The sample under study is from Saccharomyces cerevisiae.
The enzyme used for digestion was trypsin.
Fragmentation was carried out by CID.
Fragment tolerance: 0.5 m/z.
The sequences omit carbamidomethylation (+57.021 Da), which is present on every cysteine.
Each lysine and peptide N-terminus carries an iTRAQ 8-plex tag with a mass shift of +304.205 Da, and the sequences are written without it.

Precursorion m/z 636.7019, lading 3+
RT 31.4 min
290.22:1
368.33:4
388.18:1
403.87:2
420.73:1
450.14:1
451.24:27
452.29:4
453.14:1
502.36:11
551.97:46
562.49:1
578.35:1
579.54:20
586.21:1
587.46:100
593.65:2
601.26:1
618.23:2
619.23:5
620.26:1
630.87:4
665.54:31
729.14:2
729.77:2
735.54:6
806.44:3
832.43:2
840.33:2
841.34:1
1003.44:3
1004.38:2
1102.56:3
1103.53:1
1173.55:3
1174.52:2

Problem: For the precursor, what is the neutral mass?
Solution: That works out to 1907.084 Da: (m/z − 1.00728) × 3.

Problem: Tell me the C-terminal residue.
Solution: That is lysine (K).

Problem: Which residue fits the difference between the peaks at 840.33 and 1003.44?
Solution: Measured gap 163.11 versus residue mass 163.06: a match to tyrosine (Y).

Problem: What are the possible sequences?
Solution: LYCVYVAVGQK (prob. 99%)

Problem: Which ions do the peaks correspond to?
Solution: 451.24 y1; 579.54 y2; 735.54 y4; 368.33 y4 2+; 806.44 y5; 403.87 y5 2+; 840.33 b4; 1003.44 b5; 502.36 b5 2+; 1102.56 b6; 551.97 b6 2+; 1173.55 b7; 587.46 b7 2+; 665.54 b9 2+; 619.23 y3-NH3; 630.87 precursor-H2O 3+; 452.29 y1 isotope; 620.26 y3-NH3 isotope; 841.34 b4 isotope; 1004.38 b5 isotope; 1103.53 b6 isotope; 1174.52 b7 isotope

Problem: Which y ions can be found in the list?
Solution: y1, y2, y4 and y5.